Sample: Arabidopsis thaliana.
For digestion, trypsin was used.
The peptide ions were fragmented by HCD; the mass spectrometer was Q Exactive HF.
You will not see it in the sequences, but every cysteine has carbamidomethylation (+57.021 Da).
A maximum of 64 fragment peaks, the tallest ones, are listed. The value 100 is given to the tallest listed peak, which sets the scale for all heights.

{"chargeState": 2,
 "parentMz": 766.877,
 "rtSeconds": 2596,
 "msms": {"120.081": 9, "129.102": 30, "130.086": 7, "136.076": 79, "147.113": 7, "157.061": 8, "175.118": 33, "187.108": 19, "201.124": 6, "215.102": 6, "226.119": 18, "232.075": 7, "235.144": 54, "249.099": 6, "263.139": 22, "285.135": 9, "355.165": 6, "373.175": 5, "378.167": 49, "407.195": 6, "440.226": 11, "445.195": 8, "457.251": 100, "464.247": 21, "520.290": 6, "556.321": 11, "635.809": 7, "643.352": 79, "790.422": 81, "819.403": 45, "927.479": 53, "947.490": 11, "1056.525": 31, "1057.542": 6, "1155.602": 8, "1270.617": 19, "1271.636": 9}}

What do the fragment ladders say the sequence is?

Precursor: m/z 766.877; charge: 2+; neutral mass: 1531.739 Da.

For the y series, read from the C-terminus and start from water plus a proton (19.018):
y1 175.118: +156.100 = R
y? 457.251: +282.133 = an unresolved gap
y? 556.321: +99.070 = V
y? 643.352: +87.031 = S
y? 790.422: +147.070 = F
y? 927.479: +137.057 = H
y? 1056.525: +129.046 = E
y? 1155.602: +99.077 = V
y? 1270.617: +115.015 = D
From the final y ion to the whole peptide (MH+): 262.13 = a gap that may be V + Y (this step gives no order)

b ladder, read from the N-terminal end, beginning with a proton (1.007):
b2 263.139: +262.132 = a gap that may be V + Y (this step gives no order)
b3 378.167: +115.028 = D

So far the sequence reads [262.132 Da]DVEHFSV[282.133 Da]R, with masses in place of the unread parts.

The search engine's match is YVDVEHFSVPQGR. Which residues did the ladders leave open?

262.132: YV, 262.132 by calculation
282.133: PQG, 282.133 by calculation
Peptide mass: 1531.742 Da (calculated).

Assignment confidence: 99%
Matched peaks:
- 120.081: Imm-F
- 136.076: Imm-Y
- 175.118: y1
- 187.108: int. SV
- 215.102: int. VD
- 226.119: int. PQ
- 235.144: a2
- 263.139: b2
- 285.135: int. HF
- 378.167: b3
- 440.226: y4-NH3
- 457.251: y4
- 464.247: y8^2
- 556.321: y5
- 635.809: y11^2
- 643.352: y6
- 790.422: y7
- 927.479: y8
- 1056.525: y9
- 1155.602: y10
- 1270.617: y11